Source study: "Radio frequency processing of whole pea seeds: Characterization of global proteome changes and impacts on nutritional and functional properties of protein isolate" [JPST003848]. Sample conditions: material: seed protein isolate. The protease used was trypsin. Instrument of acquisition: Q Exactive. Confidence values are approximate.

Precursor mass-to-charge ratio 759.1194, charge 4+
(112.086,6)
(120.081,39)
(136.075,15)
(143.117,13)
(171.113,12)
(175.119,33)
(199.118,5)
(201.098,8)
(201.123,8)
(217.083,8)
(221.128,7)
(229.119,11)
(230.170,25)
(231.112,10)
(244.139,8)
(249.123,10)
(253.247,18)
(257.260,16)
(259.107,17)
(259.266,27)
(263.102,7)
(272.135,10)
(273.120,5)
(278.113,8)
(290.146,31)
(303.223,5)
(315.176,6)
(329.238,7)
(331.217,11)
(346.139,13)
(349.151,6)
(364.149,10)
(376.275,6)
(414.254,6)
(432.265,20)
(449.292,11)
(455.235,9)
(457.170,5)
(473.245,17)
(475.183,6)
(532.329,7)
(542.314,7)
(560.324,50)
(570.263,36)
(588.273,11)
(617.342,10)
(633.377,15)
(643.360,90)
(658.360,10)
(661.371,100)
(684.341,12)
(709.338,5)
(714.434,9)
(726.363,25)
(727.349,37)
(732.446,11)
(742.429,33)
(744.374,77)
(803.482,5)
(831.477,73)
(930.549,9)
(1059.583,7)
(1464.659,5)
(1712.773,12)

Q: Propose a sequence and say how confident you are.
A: (+229.16)-TTQTVAVEFDTFYNAAWDPSNRDR
Confidence: high
Competing matches: n/a

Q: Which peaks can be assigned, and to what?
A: 175.12: y1 +R; 290.15: y2 +D; 744.37: y6; 1464.66: y12; 1712.77: y14 +TF; 331.22: b1 +(+229.16)-T; 432.27: b2 +T; 560.32: b3 +Q; 661.37: b4 +T; 831.48: b6 +VA; 930.55: b7 +V; 1059.58: b8 +E; 272.14: y2-H2O; 273.12: y2-NH3; 726.36: y6-H2O; 727.35: y6-NH3; 414.25: b2-H2O; 542.31: b3-H2O; 643.36: b4-H2O; 742.43: b5-H2O; 303.22: a1; 532.33: a3; 633.38: a4; 803.48: a6; 143.12: internal-VA-CO; 171.11: internal-VA; 201.12: internal-TV; 217.08: internal-DT; 221.13: internal-TF-CO; 229.12: internal-VE; 231.11: internal-TF-H2O; 249.12: internal-TF; 263.10: internal-FD; 278.11: internal-YN; 346.14: internal-FDT-H2O; 349.15: internal-YNA; 364.15: internal-FDT; 455.24: internal-PSNR; 570.26: internal-PSNRD; 112.09: imm. R-NH3; 120.08: imm. F; 136.08: imm. Y; 230.17: tag ion

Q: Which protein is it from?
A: Lectin (LECA, P02867, Pisum sativum), residues 142 to 165; number of other genes with the same peptide: 1.

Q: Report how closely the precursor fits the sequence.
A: By calculation the m/z is 759.1190, which means an error of +0.6 ppm.